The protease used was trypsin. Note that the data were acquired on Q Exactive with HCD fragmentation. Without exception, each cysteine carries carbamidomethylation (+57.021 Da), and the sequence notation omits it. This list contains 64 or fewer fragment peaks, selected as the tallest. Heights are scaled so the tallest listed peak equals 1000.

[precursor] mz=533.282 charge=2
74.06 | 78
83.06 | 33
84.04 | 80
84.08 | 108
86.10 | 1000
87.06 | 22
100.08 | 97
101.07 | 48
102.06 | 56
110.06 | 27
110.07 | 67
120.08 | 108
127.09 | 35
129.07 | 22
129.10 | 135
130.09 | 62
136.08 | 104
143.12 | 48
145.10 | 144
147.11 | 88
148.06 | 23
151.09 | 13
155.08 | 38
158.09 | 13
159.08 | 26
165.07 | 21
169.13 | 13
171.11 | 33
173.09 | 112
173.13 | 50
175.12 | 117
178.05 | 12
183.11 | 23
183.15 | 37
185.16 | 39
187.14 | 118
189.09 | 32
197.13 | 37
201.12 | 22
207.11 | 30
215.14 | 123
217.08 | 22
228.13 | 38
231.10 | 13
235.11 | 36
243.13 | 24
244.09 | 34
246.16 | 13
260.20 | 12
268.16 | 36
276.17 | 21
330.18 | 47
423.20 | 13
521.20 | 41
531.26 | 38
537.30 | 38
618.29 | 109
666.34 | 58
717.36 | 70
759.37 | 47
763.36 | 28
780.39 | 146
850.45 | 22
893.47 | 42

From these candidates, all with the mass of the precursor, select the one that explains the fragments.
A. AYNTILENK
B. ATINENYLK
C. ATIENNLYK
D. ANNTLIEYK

B: ATINENYLK. Matched b and y ions per candidate: 2 for A, 7 for B, 5 for C and 1 for D.

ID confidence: 99%
Annotation: 86.10 -> immonium L/I | 780.39 -> y6 | 145.10 -> a2 | 129.10 -> y1-H2O | 215.14 -> TI internal | 187.14 -> TI-CO internal | 173.09 -> b2 | 84.08 -> immonium K-NH3 | 136.08 -> immonium Y | 147.11 -> y1 | 84.04 -> immonium E-H2O | 74.06 -> immonium T | 130.09 -> y1-NH3 | 666.34 -> y5 | 102.06 -> immonium E | 893.47 -> y7 | 521.20 -> NENY internal | 537.30 -> y4 | 155.08 -> b2-H2O | 228.13 -> IN internal | 197.13 -> TI-H2O internal | 268.16 -> b3-H2O | 244.09 -> NE internal | 763.36 -> y6-NH3 | 87.06 -> immonium N | 260.20 -> y2